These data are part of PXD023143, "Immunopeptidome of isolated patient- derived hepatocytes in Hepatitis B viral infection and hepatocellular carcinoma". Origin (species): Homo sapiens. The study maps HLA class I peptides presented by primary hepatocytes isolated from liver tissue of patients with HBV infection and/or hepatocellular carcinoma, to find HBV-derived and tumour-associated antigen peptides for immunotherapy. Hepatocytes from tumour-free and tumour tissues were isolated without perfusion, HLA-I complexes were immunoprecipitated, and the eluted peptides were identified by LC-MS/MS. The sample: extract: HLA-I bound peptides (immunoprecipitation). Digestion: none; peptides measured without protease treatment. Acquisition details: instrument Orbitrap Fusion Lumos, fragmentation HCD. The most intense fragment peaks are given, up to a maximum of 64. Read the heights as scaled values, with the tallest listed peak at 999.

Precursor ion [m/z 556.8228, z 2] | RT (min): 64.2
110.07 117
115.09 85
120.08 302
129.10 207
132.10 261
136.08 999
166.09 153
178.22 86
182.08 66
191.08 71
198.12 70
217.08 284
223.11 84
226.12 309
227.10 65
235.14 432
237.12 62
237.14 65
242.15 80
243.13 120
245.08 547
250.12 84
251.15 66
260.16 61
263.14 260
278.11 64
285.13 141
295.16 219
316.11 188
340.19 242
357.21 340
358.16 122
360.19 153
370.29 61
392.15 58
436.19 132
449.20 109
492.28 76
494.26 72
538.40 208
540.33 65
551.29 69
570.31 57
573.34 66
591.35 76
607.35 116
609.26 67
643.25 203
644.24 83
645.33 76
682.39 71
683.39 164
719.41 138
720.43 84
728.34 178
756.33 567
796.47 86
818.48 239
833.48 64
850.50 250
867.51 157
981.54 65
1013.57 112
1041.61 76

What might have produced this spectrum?
#1 VYTKVINYI	very high, 99%

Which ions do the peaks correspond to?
{"y1": 132.10, "y2": 295.16, "y7": 850.50, "y8": 1013.57, "b2": 263.14, "b4": 492.28, "b5": 591.35, "b7": 818.48, "b8": 981.54, "y7-NH3": 833.48, "b5-H2O": 573.34, "a2": 235.14, "immonium Y": 136.08}

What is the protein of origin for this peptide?
Mannan-binding lectin serine protease 2 (MASP2, O00187), residues 668 to 676.

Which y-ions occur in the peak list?
y1, y2, y7 and y8.

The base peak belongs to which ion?
Ion immonium Y is the peak at m/z 136.08: the immonium ion of tyrosine.

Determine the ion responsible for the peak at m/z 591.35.
mz=591.35; ion=b5; description=the first 5 residues (VYTKV), charge 1+